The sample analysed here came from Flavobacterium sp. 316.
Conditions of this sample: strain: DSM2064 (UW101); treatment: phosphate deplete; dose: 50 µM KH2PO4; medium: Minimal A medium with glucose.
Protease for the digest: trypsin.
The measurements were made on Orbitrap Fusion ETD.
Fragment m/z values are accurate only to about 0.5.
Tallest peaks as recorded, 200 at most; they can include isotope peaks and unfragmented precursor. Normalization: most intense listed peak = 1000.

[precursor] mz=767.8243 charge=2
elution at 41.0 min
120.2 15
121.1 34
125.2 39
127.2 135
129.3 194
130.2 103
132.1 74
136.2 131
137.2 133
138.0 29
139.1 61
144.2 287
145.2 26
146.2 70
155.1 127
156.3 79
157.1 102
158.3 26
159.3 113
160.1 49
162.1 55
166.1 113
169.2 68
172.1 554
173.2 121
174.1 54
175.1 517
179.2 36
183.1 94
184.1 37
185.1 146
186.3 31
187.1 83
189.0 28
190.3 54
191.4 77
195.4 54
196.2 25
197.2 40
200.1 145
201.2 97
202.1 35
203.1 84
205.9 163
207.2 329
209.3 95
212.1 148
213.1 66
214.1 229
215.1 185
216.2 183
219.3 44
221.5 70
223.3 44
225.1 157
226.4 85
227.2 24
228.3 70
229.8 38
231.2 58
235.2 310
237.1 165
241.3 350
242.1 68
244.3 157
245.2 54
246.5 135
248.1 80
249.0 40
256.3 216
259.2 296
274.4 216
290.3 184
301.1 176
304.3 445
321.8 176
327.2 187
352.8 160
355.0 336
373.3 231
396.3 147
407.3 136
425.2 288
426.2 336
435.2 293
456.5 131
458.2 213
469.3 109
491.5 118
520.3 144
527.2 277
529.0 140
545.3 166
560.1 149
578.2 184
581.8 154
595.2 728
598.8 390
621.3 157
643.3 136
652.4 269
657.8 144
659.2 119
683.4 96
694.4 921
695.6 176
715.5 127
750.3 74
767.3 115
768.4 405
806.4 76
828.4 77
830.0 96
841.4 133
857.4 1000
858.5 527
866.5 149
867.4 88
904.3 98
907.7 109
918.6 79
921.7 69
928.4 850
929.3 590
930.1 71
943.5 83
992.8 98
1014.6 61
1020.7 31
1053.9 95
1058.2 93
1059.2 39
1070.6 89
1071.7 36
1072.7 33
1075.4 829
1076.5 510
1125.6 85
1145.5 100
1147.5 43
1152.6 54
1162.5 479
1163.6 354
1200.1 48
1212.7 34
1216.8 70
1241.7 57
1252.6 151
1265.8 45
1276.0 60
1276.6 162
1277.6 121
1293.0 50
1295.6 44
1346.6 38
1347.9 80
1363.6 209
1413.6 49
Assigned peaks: 175.1 -> y1 +R | 304.3 -> y2 +E | 435.2 -> y3 +M | 595.2 -> y4 +C[+57.0215] | 694.4 -> y5 +V | 857.4 -> y6 +Y | 928.4 -> y7 +A | 1075.4 -> y8 +F | 1162.5 -> y9 +S | 581.8 -> y9^2 | 1276.6 -> y10 +N | 1363.6 -> y11 +S | 172.1 -> b2 +NG | 259.2 -> b3 +S | 373.3 -> b4 +N | 841.4 -> b8 | 578.2 -> y4-17 | 1145.5 -> y9-17 | 1346.6 -> y11-17 | 155.1 -> b2-17 | 231.2 -> a3 | 120.2 -> immonium F | 136.2 -> immonium Y | 695.6 -> y5 13C | 858.5 -> y6 13C | 929.3 -> y7 13C | 1076.5 -> y8 13C | 1163.6 -> y9 13C | 1277.6 -> y10 13C
Leading candidate: NGSNSFAYVC[+57.0215]MER, 0.99
PTMs: carbamidomethylation on C10
Molecular formula: C63H95N19O22S2
Share of listed intensity explained: 42%
Cleavages seen: 11 of 12
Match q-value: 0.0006
Neutral mass: 1533.634 Da
Order not fixed by the main ion series: N1-G2